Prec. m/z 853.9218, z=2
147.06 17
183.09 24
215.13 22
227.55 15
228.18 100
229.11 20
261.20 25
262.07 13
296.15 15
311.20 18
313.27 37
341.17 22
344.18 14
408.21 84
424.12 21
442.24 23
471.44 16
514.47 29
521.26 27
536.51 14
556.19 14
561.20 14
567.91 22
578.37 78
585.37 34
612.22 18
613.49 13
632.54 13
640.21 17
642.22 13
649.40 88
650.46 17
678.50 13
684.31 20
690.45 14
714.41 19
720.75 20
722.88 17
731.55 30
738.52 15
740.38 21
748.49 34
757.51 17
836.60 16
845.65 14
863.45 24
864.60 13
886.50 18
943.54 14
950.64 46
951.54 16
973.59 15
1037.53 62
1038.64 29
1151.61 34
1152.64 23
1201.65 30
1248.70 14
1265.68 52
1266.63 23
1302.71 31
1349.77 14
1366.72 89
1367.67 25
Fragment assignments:
y1 +K 147.06
y2 +N 261.20
y3 +M[Oxidation] 408.21
y4 +I 521.26
y5 +G 578.37
y6 +A 649.40
y7 +V 748.49
y8 +D 863.45
y9 +S 950.64
y10 +S 1037.53
y11 +N 1151.61
y12 +N 1265.68
y13 +T 1366.72
b3 +AGV 228.18
b4 +L 341.17
b5 +T 442.24
b8 +NNS 757.51
a4 313.27
b8-NH3 or y14^2 740.38
y6 M+1 650.46
y8 M+1 864.60
y9 M+1 951.54
y10 M+1 1038.64
y11 M+1 1152.64
y12 M+1 1266.63
y13 M+1 1367.67
Sequence: AGVLTNNSSDVAGIM[Oxidation]NK [99%]
Elemental formula: C69H119N21O27S; Calculated mass: 1705.8305 Da; Error: -0.9 ppm; Matched intensity: 60%; Bond coverage: 14 of 16; From protein: Homocysteine S-methyltransferase (Ccel_1861, B8I366); Protein positions: 404-420; Species: Ruminiclostridium cellulolyticum; Precursor neutral mass: 1705.829 Da; Residues whose order the peaks leave open: A1-V3

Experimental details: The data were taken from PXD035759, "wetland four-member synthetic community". Recorded for this sample: organism: Ruminiclostridium cellulolyticum + Desulfovibrio vulgaris + Methanospirillum hungatei + Methanosaeta concilii; strain: H10 + Hildenborough + JF-1 + GP6; material: cells (quad-culture cell pellet); medium: modified VM medium with 10 g/L cellulose. Digestion of the proteins employed trypsin. Instrument = LTQ Orbitrap Elite; fragmentation = HCD. Fragment tolerance: 0.5 m/z.